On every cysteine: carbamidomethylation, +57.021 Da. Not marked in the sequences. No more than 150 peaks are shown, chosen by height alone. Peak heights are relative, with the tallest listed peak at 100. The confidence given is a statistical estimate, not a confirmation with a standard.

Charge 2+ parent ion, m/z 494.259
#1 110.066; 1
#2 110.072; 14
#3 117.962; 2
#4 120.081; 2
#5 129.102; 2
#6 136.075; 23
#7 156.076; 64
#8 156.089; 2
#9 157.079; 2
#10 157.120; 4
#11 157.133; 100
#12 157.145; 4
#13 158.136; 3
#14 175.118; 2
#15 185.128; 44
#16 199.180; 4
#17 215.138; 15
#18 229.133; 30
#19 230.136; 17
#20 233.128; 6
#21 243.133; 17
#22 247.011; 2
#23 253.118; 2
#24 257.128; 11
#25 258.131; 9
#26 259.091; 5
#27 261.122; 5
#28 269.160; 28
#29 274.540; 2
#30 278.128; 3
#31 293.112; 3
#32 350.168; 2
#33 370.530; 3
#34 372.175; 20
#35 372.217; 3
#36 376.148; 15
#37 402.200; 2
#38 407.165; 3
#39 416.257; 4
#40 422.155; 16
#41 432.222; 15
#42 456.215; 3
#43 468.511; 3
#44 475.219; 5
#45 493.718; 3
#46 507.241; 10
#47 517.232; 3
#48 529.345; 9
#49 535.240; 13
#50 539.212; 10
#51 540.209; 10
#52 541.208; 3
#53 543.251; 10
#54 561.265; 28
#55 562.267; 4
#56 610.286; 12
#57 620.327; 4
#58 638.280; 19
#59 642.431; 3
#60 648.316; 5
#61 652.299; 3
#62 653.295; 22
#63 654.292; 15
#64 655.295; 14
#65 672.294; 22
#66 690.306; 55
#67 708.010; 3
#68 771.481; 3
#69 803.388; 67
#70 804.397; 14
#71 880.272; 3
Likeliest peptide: AIIEEYLH
P(correct): 99%
Modifications: none; Molecular formula: C46H70N10O14; Theoretical neutral mass: 986.5073 Da; Intensity explained: 66%; Cleavages seen: 6 of 7; Protein's organism: Homo sapiens; Measured neutral mass: 986.503 Da; Residues whose order the peaks leave open: A1-I2
Ion assignments:
mz,ion
156.076,y1
269.160,y2
432.222,y3
561.265,y4
690.306,y5
803.388,y6
402.200,y6(2+)
185.128,b2
543.251,y4-18
672.294,y5-18
157.133,a2
215.138,IE-28 internal
243.133,IE internal
259.091,EE internal
293.112,EY internal
372.175,IEE internal
422.155,EEY internal
535.240,IEEY internal
110.072,immonium H
136.075,immonium Y
157.079,y1 iso1
158.136,a2 iso1
562.267,y4 iso1
804.397,y6 iso1

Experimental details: Taxonomy: Homo sapiens. Dissociation method: HCD.